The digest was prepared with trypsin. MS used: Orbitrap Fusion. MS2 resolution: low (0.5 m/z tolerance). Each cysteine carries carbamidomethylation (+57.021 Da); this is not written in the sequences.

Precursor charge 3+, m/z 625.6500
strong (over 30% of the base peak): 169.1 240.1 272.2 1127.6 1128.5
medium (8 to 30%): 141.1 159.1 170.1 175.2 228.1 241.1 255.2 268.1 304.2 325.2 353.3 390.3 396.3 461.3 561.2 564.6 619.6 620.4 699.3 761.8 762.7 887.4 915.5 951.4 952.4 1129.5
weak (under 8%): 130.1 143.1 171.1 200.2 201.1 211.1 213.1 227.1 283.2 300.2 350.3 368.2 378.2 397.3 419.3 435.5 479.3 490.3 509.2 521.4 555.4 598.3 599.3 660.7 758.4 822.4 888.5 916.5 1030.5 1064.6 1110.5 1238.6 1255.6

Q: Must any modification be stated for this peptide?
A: Nope.

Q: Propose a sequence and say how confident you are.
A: PAALPAVQPDTDTHASAGR
Match confidence: 99%
Runners-up: nothing close

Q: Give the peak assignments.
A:
| m/z | ion |
|---|---|
| 141.1 | a2 |
| 169.1 | b2 |
| 175.2 | y1 |
| 240.1 | b3 |
| 325.2 | a4 |
| 350.3 | y7(2+) |
| 353.3 | b4 |
| 390.3 | y4 |
| 461.3 | y5 |
| 521.4 | b6 |
| 555.4 | y11-18(2+) |
| 564.6 | y11(2+) |
| 598.3 | y6 |
| 699.3 | y7 |
| 761.8 | y15(2+) |
| 822.4 | b17(2+) |
| 915.5 | y9 |
| 916.5 | y9 M+1 |
| 1030.5 | y10 |
| 1110.5 | y11-17 |
| 1127.6 | y11 |
| 1128.5 | y11 M+1 |
| 1238.6 | y12-17 |
| 1255.6 | y12 |

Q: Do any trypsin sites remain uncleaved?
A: It has none.